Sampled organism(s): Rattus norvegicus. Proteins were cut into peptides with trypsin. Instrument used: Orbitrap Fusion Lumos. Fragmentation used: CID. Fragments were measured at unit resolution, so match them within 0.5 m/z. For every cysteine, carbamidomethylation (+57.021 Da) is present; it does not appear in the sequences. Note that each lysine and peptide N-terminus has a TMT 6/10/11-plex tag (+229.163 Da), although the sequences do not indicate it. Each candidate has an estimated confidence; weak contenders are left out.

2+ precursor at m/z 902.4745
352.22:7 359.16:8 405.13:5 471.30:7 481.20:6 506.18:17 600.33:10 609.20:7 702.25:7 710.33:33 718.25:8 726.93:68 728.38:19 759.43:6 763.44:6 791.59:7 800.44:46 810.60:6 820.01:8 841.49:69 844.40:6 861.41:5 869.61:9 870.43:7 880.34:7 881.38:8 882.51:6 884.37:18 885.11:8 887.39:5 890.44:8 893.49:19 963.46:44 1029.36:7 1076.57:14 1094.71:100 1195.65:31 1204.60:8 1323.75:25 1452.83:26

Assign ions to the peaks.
{"352.22": "y2", "471.30": "b2", "481.20": "y3", "600.33": "b3", "609.20": "y4", "710.33": "y5", "728.38": "b4", "841.49": "b5", "881.38": "b6-NH3", "893.49": "p-H2O++", "963.46": "y8", "1076.57": "y9", "1094.71": "b8", "1195.65": "b9", "1204.60": "y10", "1323.75": "b10", "1452.83": "b11"}

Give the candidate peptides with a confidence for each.
LQEQLGPVTQEFW - firm

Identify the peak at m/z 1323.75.
m/z 1323.75 is due to b10, that is, the first 10 residues (LQEQLGPVTQ), charge 1+.

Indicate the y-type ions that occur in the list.
y2, y3, y4, y5, y8, y9 and y10.

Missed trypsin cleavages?
Missed sites: 0.

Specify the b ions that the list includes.
b2, b3, b4, b5, b8, b9, b10 and b11.